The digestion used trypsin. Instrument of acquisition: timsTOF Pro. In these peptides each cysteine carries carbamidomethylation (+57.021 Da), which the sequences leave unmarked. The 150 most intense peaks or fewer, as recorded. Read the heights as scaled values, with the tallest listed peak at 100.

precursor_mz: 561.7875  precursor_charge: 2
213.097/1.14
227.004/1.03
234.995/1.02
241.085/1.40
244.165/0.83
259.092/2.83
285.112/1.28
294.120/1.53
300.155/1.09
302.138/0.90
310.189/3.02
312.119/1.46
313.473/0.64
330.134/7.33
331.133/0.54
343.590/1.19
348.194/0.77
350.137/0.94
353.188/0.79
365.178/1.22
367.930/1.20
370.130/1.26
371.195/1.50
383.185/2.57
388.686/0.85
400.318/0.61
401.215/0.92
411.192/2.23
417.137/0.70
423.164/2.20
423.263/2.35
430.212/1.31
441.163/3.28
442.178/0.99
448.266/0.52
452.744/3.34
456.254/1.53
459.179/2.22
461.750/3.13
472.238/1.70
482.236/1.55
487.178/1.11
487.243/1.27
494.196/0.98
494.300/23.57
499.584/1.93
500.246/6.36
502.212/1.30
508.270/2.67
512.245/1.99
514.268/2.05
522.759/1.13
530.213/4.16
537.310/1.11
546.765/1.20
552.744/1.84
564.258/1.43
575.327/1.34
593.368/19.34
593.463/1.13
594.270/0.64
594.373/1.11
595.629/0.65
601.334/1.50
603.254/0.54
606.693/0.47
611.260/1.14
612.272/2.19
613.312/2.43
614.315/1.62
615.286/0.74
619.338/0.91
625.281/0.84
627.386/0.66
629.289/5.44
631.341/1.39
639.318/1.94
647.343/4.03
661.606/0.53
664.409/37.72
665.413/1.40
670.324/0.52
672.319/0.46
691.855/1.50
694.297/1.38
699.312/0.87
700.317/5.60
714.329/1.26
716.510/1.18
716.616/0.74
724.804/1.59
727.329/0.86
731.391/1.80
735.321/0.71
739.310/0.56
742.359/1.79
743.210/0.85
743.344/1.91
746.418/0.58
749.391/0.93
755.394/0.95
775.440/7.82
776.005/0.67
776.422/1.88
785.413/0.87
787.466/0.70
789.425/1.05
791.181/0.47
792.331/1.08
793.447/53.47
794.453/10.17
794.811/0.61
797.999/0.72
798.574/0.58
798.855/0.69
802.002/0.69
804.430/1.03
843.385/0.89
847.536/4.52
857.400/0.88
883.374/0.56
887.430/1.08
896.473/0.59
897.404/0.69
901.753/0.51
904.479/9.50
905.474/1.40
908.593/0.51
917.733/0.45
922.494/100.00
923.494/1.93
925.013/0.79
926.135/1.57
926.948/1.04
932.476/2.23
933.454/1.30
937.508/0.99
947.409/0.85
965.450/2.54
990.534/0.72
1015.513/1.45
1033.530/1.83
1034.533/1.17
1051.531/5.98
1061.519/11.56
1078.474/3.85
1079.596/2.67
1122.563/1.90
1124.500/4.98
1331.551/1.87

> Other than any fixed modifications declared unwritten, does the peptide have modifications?
Nope.

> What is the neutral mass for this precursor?
Mass (neutral) 1121.560 Da, computed as (m/z − 1.00728) × 2.

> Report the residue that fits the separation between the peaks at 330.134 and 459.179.
The peaks are 129.045 apart, matching glutamate (E) with residue mass 129.043.

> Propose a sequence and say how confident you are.
AEEEAVALYK (99%)

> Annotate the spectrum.
241.085 → int. EE-18
259.092 → int. EE
300.155 → int. EAV
302.138 → a3
312.119 → b3-18
330.134 → b3
348.194 → int. ALY
371.195 → int. EAVA
423.263 → y3
441.163 → b4-18
452.744 → y8-18^2+
459.179 → b4
461.750 → y8^2+
494.300 → y4
530.213 → b5
593.368 → y5
594.373 → y5 isotope
611.260 → b6-18
629.289 → b6
664.409 → y6
665.413 → y6 isotope
700.317 → b7
775.440 → y7-18
776.422 → y7-17
793.447 → y7
794.453 → y7 isotope
904.479 → y8-18
922.494 → y8
923.494 → y8 isotope
1033.530 → y9-18
1034.533 → y9-18 isotope
1051.531 → y9